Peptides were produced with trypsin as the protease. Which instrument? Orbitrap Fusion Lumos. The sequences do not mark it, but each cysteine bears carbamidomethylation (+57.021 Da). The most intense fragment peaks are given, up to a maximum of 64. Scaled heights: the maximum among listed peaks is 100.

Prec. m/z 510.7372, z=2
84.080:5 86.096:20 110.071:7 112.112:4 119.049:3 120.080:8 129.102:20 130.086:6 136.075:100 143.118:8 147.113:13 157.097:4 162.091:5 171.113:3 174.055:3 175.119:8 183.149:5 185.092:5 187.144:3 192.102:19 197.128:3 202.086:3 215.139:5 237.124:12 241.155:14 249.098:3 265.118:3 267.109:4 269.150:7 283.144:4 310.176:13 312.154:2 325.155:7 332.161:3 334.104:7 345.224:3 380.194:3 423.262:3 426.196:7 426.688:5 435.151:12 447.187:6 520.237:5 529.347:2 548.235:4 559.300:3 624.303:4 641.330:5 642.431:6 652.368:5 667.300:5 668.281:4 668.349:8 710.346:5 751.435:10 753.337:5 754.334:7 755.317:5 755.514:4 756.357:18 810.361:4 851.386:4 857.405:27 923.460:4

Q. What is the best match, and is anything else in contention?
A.
#1 YTDW[Dioxidation]LYK, probability 0.90

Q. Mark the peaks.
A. 147.11 -> y1 +K; 310.18 -> y2 +Y; 423.26 -> y3 +L; 641.33 -> y4 +W[Dioxidation]; 756.36 -> y5 +D; 857.41 -> y6 +T; 265.12 -> b2 +YT; 129.10 -> y1-H2O; 130.09 -> y1-NH3; 624.30 -> y4-NH3; 237.12 -> a2; 332.16 -> int. W[Dioxidation]L; 334.10 -> int. DW[Dioxidation]; 435.15 -> int. TDW[Dioxidation]; 447.19 -> int. DW[Dioxidation]L; 548.24 -> int. TDW[Dioxidation]L; 84.08 -> immonium K-NH3; 86.10 -> immonium L/I; 136.08 -> immonium Y

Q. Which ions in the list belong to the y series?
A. y1, y2, y3, y4, y5 and y6.

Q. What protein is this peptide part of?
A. Dipeptidyl-peptidase (PI172_1995, A0AAD1F7Y0), residues 480 to 486 (shared; other genes: 5).